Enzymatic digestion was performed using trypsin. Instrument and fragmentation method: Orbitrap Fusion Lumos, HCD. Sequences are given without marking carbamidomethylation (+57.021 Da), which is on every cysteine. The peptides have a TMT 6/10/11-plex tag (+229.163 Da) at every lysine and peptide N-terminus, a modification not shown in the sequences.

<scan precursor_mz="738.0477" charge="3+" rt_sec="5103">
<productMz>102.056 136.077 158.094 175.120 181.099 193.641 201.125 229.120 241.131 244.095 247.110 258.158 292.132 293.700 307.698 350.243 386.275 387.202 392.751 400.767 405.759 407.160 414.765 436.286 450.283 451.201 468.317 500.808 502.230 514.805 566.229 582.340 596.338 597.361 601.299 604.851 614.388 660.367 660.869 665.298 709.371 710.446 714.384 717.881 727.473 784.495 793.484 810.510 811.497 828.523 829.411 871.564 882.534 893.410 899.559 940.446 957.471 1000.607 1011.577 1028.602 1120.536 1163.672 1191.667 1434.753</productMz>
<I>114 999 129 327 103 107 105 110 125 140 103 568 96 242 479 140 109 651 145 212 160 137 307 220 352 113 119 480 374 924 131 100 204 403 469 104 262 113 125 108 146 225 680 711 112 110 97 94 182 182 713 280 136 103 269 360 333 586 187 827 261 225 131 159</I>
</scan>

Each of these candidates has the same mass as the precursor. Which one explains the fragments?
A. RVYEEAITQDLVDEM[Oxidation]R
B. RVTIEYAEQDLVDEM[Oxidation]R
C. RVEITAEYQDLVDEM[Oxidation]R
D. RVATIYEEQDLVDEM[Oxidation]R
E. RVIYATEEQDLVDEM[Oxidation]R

(C)
Ion matches (b and y): 12 for A, 16 for B, 21 for C, 12 for D and 12 for E.

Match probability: 99%
Ion assignments: {"175.12": "y1 +R", "451.20": "y3 +EM[Oxidation]", "566.23": "y4 +D", "665.30": "y5 +V", "893.41": "y7 +DL", "386.28": "b1 +R", "193.64": "b1++", "614.39": "b3 +VE", "307.70": "b3++", "727.47": "b4 +I", "828.52": "b5 +T", "414.77": "b5++", "899.56": "b6 +A", "450.28": "b6++", "1028.60": "b7 +E", "514.81": "b7++", "1191.67": "b8 +Y", "596.34": "b8++", "660.37": "b9++ +Q", "1434.75": "b10 +D", "717.88": "b10++", "158.09": "y1-NH3", "258.16": "y2-CH4SO", "387.20": "y3-CH4SO", "601.30": "y5-CH4SO", "714.38": "y6-CH4SO", "829.41": "y7-CH4SO", "957.47": "y8-CH4SO", "502.23": "y8-H2O++", "1120.54": "y9-CH4SO", "468.32": "b2-NH3", "597.36": "b3-NH3", "710.45": "b4-NH3", "810.51": "b5-H2O", "811.50": "b5-NH3", "405.76": "b5-H2O++", "882.53": "b6-NH3", "1011.58": "b7-NH3", "709.37": "b10-NH3++", "871.56": "a6", "1000.61": "a7", "1163.67": "a8", "201.13": "internal-VE-CO", "229.12": "internal-VE", "244.10": "internal-QD", "292.13": "internal-YQ", "407.16": "internal-YQD", "102.06": "Imm-E", "136.08": "Imm-Y", "660.87": "b9++ iso1"}